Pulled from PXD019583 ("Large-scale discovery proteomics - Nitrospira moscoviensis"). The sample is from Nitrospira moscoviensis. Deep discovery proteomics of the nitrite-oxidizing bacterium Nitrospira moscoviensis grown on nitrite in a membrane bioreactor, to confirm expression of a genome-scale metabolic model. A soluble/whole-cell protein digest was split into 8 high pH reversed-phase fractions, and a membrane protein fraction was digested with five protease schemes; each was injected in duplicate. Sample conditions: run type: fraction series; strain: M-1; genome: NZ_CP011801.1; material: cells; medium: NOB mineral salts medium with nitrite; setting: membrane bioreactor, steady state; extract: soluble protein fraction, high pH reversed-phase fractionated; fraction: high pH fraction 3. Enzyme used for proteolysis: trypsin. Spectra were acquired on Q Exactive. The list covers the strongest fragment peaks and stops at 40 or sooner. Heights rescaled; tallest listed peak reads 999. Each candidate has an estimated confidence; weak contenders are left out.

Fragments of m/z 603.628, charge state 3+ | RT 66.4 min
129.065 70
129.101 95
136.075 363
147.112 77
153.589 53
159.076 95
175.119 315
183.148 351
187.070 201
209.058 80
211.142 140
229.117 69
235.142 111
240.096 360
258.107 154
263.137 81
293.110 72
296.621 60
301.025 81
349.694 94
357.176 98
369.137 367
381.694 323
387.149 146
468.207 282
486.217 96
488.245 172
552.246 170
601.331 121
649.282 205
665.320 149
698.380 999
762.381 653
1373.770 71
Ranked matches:
* EQEVYVGELPLM[+15.9949]TER (secure)
Modified residues: oxidation on M12
Formula: C78H125N19O28S
Intensity explained: 90%
Species: Nitrospira moscoviensis
Order not fixed by the main ion series: E1-Q2, V6-L9, M12-E14
Identified fragments:
129.065 70 unknown
129.101 95 unknown
136.075 363 imm. Y
147.112 77 unknown
153.589 53 unknown
159.076 95 int. GE-CO
175.119 315 y1
183.148 351 int. LP-CO
187.070 201 int. GE
209.058 80 unknown
211.142 140 int. LP
229.117 69 int. EV
235.142 111 int. VY-CO
240.096 360 b2-H2O
258.107 154 b2
263.137 81 int. VY
293.110 72 unknown
296.621 60 unknown
301.025 81 unknown
349.694 94 y6-CH4SO++
357.176 98 int. QEV
369.137 367 b3-H2O
381.694 323 y6++
387.149 146 b3
468.207 282 b4-H2O
486.217 96 b4
488.245 172 y4-CH4SO
552.246 170 y4
601.331 121 y5-CH4SO
649.282 205 b5
665.320 149 y5
698.380 999 y6-CH4SO
762.381 653 y6
1373.770 71 unknown